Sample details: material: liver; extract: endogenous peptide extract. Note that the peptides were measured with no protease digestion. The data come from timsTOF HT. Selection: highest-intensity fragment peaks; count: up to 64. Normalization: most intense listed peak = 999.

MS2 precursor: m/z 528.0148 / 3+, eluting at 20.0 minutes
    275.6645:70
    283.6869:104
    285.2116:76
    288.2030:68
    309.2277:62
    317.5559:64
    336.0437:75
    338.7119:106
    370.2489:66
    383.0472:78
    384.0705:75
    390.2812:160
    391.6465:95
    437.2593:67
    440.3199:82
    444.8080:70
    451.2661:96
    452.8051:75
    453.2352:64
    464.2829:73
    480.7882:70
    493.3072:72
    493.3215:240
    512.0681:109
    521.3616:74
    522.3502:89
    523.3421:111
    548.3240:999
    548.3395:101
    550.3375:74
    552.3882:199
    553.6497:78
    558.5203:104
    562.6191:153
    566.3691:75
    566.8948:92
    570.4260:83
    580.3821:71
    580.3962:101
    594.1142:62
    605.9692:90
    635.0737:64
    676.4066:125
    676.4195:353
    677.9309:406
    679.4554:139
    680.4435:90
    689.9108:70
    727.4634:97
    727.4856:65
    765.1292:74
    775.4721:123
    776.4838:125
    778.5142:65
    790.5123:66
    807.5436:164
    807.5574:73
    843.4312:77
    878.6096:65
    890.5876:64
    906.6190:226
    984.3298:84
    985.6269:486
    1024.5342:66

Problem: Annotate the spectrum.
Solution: 288.2030 (y2) | 338.7119 (y5^2) | 444.8080 (b8-18^2) | 451.2661 (y3) | 493.3072 (y8^2) | 548.3240 (y4) | 580.3821 (b5-17) | 676.4195 (y5) | 677.9309 (y11^2) | 727.4634 (y12^2) | 775.4721 (y6) | 790.5123 (b7-17) | 807.5436 (b7) | 906.6190 (b8) | 985.6269 (y8)

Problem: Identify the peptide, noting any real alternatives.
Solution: {"KVKQLPLVKPYLR": "99%"}

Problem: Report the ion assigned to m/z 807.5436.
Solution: The identity of the m/z 807.5436 peak is b7: the first 7 residues (KVKQLPL), charge 1+.